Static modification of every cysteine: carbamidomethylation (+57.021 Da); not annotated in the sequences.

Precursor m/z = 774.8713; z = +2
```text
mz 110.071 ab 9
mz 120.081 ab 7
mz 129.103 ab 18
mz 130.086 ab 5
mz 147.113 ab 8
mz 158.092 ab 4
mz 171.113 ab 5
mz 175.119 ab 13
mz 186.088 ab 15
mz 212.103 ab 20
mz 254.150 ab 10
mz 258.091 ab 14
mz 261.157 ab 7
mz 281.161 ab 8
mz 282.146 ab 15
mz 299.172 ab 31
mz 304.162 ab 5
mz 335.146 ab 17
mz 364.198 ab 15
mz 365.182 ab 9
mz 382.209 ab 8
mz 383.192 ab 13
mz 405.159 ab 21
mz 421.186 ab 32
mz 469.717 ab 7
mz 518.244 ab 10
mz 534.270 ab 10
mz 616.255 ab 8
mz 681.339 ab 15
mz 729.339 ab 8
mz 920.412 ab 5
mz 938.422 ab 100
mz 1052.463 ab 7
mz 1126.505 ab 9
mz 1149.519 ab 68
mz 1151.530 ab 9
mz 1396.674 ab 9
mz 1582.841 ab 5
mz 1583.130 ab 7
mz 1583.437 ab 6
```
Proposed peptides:
  QGLTPNPCFICNK - 99%
Molecular formula: C66H105N19O20S2
Calculated monoisotopic mass: 1547.7225 Da
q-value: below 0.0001
Measured neutral mass: 1547.728 Da
What each peak is: y1 = 147.113, y2 = 261.157, y3 = 421.186, y4 = 534.270, y5 = 681.339, y7 = 938.422, y7^2+ = 469.717, y8 = 1052.463, y9 = 1149.519, b2 = 186.088, b3 = 299.172, y1-H2O = 129.103, y1-NH3 = 130.086, b3-H2O = 281.161, b3-NH3 = 282.146, b4-H2O = 382.209, b4-NH3 = 383.192, a2 = 158.092, GL internal = 171.113, PN internal = 212.103, PC internal = 258.091, PCF internal = 405.159, PCFI internal = 518.244, PNPCF internal = 616.255, PNPCFI internal = 729.339, Imm-F = 120.081

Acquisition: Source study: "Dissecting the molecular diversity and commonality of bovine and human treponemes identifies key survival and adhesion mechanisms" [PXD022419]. Conditions of this sample: organism: Treponema phagedenis; material: cell pellet. The sample was digested using trypsin. Data acquired on Q Exactive.